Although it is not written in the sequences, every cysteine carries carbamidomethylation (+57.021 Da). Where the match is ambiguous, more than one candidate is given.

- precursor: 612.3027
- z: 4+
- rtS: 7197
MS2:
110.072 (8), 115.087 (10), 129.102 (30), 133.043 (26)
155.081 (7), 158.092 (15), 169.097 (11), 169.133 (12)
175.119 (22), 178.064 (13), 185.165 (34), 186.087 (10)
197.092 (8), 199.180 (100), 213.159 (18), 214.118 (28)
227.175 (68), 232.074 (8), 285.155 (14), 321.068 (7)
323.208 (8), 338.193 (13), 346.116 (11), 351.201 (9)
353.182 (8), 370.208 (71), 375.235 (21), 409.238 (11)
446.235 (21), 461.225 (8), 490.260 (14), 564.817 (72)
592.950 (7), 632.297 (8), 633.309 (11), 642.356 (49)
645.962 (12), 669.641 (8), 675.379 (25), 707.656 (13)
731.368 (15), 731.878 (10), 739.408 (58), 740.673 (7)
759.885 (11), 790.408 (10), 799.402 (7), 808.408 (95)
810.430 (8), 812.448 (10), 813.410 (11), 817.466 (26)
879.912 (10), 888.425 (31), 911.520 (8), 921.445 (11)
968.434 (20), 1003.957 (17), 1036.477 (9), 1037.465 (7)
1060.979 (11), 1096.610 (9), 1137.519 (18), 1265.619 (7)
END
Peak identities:
- 175.119: y1 +R
- 375.235: y3 +SI
- 490.260: y4 +D
- 675.379: y6 +GK
- 338.193: y6 2+
- 790.408: y7 +D
- 921.445: y8 +M
- 461.225: y8 2+
- 1036.477: y9 +D
- 1137.519: y10 +T
- 1265.619: y11 +K
- 633.309: y11 2+
- 731.368: y13 2+ +PV
- 759.885: y14 2+ +G
- 808.408: y15 2+ +P
- 888.425: y16 2+ +C
- 968.434: y17 2+ +C
- 645.962: y17 3+
- 1003.957: y18 2+ +A
- 669.641: y18 3+
- 1060.979: y19 2+ +N
- 707.656: y19 3+
- 740.673: y20 3+ +V
- 227.175: b2 +IL
- 158.092: y1-NH3
- 799.402: y15-H2O 2+
- 879.912: y16-NH3 2+
- 199.180: a2
- 155.081: int PG
- 185.165: int LV-CO
- 186.087: int NA
- 213.159: int LV
- 214.118: int VN
- 232.074: int AC
- 285.155: int VNA
- 321.068: int CC
- 346.116: int NAC
- 351.201: int PGPV
- 133.043: imm. C(cam)
Possible sequences:
  ILVNACCPGPVKTDMDGKDSIR	near certain, 99%
PTMs: only the fixed ones | Elemental formula: C101H172N30O34S3 | Calculated monoisotopic mass: 2445.1814 Da | Protein: Carbonyl reductase [NADPH] 3 (CBR3, O75828) | Position in protein: 221-242 | Species: Homo sapiens | Neutral mass: 2445.182 Da | Order not fixed by the main ion series: P10-V11, G17-K18, S20-I21

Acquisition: Taxonomy: Homo sapiens. The sample: material: cell line; strain: OVCA433. Proteolytic enzyme: trypsin. Fragmentation technique: HCD.